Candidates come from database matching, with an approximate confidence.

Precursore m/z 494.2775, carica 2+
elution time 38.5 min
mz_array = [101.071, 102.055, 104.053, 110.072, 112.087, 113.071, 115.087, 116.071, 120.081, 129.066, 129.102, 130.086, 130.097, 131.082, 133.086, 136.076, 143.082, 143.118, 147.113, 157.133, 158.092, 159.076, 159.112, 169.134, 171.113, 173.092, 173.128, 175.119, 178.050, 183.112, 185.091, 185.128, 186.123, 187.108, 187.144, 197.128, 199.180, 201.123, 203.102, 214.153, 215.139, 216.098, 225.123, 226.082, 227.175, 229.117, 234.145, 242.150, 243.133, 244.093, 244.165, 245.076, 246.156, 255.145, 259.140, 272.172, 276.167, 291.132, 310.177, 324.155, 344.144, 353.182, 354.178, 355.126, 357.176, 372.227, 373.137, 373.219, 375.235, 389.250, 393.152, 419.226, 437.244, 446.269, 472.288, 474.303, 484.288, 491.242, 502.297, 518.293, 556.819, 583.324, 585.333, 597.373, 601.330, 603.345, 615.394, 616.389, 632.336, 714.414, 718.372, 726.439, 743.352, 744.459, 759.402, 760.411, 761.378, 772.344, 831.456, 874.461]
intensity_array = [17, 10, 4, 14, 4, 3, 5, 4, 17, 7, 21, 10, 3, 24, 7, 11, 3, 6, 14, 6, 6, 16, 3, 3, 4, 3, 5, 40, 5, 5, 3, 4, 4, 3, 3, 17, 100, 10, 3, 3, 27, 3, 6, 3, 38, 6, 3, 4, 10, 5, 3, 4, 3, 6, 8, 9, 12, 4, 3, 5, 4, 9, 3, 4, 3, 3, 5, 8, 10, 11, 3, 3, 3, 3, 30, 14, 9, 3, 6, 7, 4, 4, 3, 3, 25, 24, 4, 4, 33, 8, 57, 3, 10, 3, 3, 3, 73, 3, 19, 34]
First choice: ILENELTR (99%)
Mods: none
Elemental formula: C42H74N12O15
Calculated monoisotopic mass: 986.5397 Da
Mass error: +0.8 ppm
Bonds covered: 7 of 7
Precursor neutral mass: 986.540 Da
Peak assignments: 175.119 -> y1, 276.167 -> y2, 389.250 -> y3, 518.293 -> y4, 632.336 -> y5, 761.378 -> y6, 874.461 -> y7, 227.175 -> b2, 158.092 -> y1-17, 259.140 -> y2-17, 372.227 -> y3-17, 199.180 -> a2, 355.126 -> int(ENE-18), 357.176 -> int(LEN), 373.137 -> int(ENE), 102.055 -> imm(E), 112.087 -> imm(R-17)

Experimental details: The sample material stems from Drosophila melanogaster. Peptides were generated by digestion with trypsin. The mass spectrometer used was Q Exactive, with HCD as the fragmentation method.